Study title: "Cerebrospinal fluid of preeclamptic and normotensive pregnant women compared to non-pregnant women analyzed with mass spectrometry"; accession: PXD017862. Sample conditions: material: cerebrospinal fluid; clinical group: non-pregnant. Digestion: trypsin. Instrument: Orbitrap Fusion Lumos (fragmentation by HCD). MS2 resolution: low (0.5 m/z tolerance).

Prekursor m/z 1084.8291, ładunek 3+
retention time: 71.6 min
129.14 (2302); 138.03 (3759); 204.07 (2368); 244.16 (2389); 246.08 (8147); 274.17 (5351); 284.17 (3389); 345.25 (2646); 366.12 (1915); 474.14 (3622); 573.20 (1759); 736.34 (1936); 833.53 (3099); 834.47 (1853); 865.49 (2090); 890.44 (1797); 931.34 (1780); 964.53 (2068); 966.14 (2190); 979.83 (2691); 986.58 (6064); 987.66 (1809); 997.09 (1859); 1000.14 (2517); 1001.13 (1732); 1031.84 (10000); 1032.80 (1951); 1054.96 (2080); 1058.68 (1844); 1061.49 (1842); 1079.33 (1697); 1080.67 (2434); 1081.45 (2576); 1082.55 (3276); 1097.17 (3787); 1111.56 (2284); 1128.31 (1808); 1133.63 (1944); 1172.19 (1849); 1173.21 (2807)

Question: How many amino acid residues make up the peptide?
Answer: It has 29 residues.

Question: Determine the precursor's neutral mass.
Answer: 3251.465 Da, obtained as 3 × (m/z − 1.00728).

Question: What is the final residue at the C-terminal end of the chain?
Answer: Lysine, written K.

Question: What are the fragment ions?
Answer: y19++ or y28+++ (1031.84); a2+ (246.08); b2+ (274.17); y20++ (1097.17); b4+ (474.14); y15++ (833.53); b3+ (345.25); y1-H2O+ (129.14); y9+ (1111.56); y7+ (865.49); y8+ (964.53); y6+ (736.34); y16++ (890.44); b8+ (931.34); b5+ (573.20)

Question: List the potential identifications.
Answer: C[+57.0215]IAEVENDEMPADLPSLAADFVESKDVC[+57.0215]K (0.99)

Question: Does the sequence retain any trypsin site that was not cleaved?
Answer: 1 in total, after K25.

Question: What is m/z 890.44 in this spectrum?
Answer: At m/z 890.44: y16++, corresponding to the last 16 residues (LPSLAADFVESKDVCK), charge 2+.

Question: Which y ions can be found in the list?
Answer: y6, y7, y8, y9, y15, y16 and y20.

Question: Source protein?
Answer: Albumin (ALB, P02768), residues 313 to 341.